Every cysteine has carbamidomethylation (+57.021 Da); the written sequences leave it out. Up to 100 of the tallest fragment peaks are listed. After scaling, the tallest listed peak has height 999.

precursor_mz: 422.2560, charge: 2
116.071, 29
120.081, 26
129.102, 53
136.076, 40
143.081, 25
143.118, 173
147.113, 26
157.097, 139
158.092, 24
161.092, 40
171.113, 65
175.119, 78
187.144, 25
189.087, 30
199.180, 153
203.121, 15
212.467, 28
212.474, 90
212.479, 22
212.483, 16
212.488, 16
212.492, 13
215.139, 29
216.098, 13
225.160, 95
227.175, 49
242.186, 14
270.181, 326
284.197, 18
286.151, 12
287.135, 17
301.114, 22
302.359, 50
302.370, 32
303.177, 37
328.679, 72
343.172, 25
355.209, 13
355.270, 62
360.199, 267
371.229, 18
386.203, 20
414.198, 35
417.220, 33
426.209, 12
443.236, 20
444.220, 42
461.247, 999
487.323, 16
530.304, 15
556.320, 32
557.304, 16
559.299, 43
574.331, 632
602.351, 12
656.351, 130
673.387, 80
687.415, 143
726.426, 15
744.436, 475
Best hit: VGLITGGAR, probability 99%
Elemental formula: C36H66N12O11 | Monoisotopic mass: 842.4974 Da | Intensity explained: 77% | Bonds covered: 7 of 8 | Source protein: Enoyl-[acyl-carrier-protein] reductase FabL (fabL, A0AAN5Q458) | Neutral mass: 842.497 Da
Fragment matches: 129.102 a2, 143.118 GL-28 internal, 157.097 b2, 158.092 y1-17, 171.113 GL internal, 175.119 y1, 187.144 IT-28 internal, 199.180 LI-28 internal, 215.139 IT internal, 216.098 TGG internal, 227.175 LI internal, 242.186 a3, 270.181 b3, 284.197 GLI internal, 286.151 y3-17, 287.135 TGGA internal, 303.177 y3, 343.172 y4-17, 360.199 y4, 443.236 y5-18, 444.220 y5-17, 461.247 y5, 556.320 y6-18, 557.304 y6-17, 574.331 y6, 687.415 y7, 726.426 y8-18, 744.436 y8

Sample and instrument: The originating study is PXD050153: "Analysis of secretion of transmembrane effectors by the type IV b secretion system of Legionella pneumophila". The biological material was derived from Legionella pneumophila. Proteins were subjected to digestion with trypsin. The fragmentation method was HCD, and the measurements were made on Q Exactive.